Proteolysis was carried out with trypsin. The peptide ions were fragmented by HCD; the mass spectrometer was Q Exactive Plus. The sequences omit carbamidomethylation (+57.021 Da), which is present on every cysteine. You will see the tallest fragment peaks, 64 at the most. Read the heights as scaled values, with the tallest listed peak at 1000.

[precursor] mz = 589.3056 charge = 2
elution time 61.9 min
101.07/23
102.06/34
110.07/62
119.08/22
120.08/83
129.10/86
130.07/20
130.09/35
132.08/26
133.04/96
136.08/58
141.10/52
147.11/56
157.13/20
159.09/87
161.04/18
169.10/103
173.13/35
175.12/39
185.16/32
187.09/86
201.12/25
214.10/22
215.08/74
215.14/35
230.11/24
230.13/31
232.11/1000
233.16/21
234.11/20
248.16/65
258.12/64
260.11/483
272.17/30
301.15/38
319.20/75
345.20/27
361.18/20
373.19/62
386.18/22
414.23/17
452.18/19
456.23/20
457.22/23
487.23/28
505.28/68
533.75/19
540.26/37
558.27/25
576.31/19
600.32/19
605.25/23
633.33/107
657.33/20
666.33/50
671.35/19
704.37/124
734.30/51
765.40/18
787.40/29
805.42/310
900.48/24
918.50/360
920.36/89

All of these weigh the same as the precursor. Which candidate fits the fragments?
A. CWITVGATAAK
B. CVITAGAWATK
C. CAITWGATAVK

The answer is B, CVITAGAWATK. Matching the b and y ions to the spectrum gives 1 for A, 11 for B and 1 for C.

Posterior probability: 99%
Peak identities:
| m/z | ion |
|---|---|
| 129.10 | y1-18 |
| 130.09 | y1-17 |
| 133.04 | a1 |
| 147.11 | y1 |
| 159.09 | imm(W) |
| 215.14 | int IT |
| 230.11 | int TAG |
| 230.13 | int AW-28 |
| 232.11 | a2 |
| 248.16 | y2 |
| 258.12 | int AW |
| 260.11 | b2 |
| 301.15 | int TAGA |
| 319.20 | y3 |
| 345.20 | a3 |
| 373.19 | b3 |
| 386.18 | int AGAW |
| 456.23 | b4-18 |
| 505.28 | y4 |
| 576.31 | y5 |
| 633.33 | y6 |
| 704.37 | y7 |
| 787.40 | y8-18 |
| 805.42 | y8 |
| 918.50 | y9 |